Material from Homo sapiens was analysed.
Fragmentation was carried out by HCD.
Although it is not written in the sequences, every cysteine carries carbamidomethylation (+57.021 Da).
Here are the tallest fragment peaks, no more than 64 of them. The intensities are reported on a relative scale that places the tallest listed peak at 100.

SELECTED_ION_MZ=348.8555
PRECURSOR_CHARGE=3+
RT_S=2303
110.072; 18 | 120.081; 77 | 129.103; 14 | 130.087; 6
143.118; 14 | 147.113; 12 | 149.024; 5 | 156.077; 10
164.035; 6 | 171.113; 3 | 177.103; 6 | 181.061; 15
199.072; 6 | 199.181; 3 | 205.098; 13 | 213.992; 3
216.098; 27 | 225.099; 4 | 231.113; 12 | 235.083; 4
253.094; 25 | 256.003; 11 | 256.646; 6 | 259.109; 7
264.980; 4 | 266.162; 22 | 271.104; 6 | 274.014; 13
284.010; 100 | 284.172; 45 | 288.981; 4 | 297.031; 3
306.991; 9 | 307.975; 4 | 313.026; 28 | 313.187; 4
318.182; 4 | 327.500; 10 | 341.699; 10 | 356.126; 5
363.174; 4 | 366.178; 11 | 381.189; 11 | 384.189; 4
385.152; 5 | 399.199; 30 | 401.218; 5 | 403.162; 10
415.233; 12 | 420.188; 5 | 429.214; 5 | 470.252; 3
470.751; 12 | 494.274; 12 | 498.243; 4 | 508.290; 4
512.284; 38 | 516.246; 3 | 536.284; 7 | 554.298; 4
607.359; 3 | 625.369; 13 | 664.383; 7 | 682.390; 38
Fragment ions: 147.113 y1 +K, 284.172 y2 +H, 399.199 y3 +D, 512.284 y4 +L, 256.646 y4^2, 625.369 y5 +L, 313.187 y5^2, 682.390 y6 +G, 341.699 y6^2, 415.233 y7^2 +F, 216.098 b2 +SQ, 420.188 b4 +FG, 129.103 y1-H2O, 130.087 y1-NH3, 266.162 y2-H2O, 381.189 y3-H2O, 494.274 y4-H2O, 607.359 y5-H2O, 664.383 y6-H2O, 470.252 y8-H2O^2, 470.751 y8-NH3^2, 199.072 b2-NH3, 403.162 b4-NH3, 516.246 b5-NH3, 143.118 internal-GL-CO, 171.113 internal-GL, 177.103 internal-FG-CO, 205.098 internal-FG, 225.099 internal-DH-CO, 253.094 internal-DH, 318.182 internal-FGL, 366.178 internal-LDH, 110.072 imm H, 120.081 imm F
Likeliest peptide: SQFGLLDHK
ID confidence: very strong, 99%
Formula: C47H73N13O14
Monoisotopic mass: 1043.5400 Da
Error: +4.5 ppm
Intensity explained: 63%
Protein's organism: Homo sapiens
Precursor neutral mass: 1043.545 Da